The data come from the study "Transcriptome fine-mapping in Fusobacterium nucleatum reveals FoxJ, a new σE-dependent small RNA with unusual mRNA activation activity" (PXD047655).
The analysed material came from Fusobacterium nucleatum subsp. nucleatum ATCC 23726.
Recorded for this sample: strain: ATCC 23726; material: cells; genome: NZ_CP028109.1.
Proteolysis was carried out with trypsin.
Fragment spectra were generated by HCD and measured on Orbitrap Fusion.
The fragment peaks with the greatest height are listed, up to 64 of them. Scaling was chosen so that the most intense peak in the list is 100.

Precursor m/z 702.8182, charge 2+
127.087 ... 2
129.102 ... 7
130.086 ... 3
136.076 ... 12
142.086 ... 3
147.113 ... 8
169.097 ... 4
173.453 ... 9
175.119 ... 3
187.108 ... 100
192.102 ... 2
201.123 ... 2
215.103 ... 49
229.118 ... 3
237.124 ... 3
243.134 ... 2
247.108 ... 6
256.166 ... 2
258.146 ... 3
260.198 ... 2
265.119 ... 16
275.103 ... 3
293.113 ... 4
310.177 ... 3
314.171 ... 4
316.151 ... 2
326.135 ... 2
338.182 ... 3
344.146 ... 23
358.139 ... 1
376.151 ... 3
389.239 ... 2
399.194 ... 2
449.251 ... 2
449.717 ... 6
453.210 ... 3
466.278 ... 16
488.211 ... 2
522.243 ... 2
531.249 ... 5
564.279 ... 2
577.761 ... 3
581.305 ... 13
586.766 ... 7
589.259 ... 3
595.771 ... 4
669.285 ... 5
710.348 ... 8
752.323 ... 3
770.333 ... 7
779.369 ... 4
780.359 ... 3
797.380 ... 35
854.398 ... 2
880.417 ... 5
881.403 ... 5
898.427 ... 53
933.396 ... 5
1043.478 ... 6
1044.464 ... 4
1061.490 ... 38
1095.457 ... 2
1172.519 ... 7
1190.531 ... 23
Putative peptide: DVEYTSEDRYK 99%
Molecular formula: C60H89N15O24; Mass error: +1.0 ppm; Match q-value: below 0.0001; Species: Fusobacterium nucleatum; Observed mass: 1403.622 Da; Order taken from the database: D1-V2
Peak identities: 147.11 y1 +K, 310.18 y2 +Y, 466.28 y3 +R, 581.31 y4 +D, 710.35 y5 +E, 797.38 y6 +S, 399.19 y6²⁺, 898.43 y7 +T, 449.72 y7²⁺, 1061.49 y8 +Y, 531.25 y8²⁺, 1190.53 y9 +E, 595.77 y9²⁺, 215.10 b2 +DV, 344.15 b3 +E, 1095.46 b9, 129.10 y1-H2O, 130.09 y1-NH3, 449.25 y3-NH3, 564.28 y4-NH3, 779.37 y6-H2O, 780.36 y6-NH3, 880.42 y7-H2O, 881.40 y7-NH3, 1043.48 y8-H2O, 1044.46 y8-NH3, 522.24 y8-H2O²⁺, 1172.52 y9-H2O, 586.77 y9-H2O²⁺, 326.14 b3-H2O, 187.11 a2, 316.15 a3, 201.12 internal-VE-CO, 229.12 internal-VE, 237.12 internal-YT-CO, 247.11 internal-YT-H2O, 265.12 internal-YT, 275.10 internal-EY-H2O, 293.11 internal-EY, 488.21 internal-SEDR, 136.08 Y immonium